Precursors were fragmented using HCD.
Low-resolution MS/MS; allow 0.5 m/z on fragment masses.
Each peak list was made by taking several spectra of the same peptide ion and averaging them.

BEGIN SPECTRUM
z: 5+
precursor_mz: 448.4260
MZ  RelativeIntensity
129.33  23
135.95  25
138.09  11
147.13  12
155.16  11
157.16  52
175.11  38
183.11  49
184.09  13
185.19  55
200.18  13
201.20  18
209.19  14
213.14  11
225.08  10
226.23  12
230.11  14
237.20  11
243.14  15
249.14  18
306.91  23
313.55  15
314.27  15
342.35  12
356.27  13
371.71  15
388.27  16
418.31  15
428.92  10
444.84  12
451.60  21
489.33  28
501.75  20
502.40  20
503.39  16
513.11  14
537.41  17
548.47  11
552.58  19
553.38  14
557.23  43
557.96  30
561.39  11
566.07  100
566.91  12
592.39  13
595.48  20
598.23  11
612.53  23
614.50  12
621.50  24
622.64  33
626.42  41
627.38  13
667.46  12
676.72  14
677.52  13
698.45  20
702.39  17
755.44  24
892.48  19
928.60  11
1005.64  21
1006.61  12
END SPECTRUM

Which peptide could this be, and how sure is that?
ALEVDNNLQHVLHEHANER
Confidence: 0.99
Competing matches: none found

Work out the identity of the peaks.
157.16 [y1-H2O or a2] | 175.11 [y1] | 185.19 [b2] | 314.27 [b3] | 418.31 [y3] | 489.33 [y4] | 621.50 [y10(2+)] | 626.42 [y5] | 627.38 [y5 13C] | 755.44 [y6] | 892.48 [y7] | 1005.64 [y8] | 1006.61 [y8 13C]

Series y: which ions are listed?
y1, y3, y4, y5, y6, y7, y8 and y10.

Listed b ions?
b2 and b3.

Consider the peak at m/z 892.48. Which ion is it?
m/z 892.48 = y7; the last 7 residues (HEHANER), charge 1+.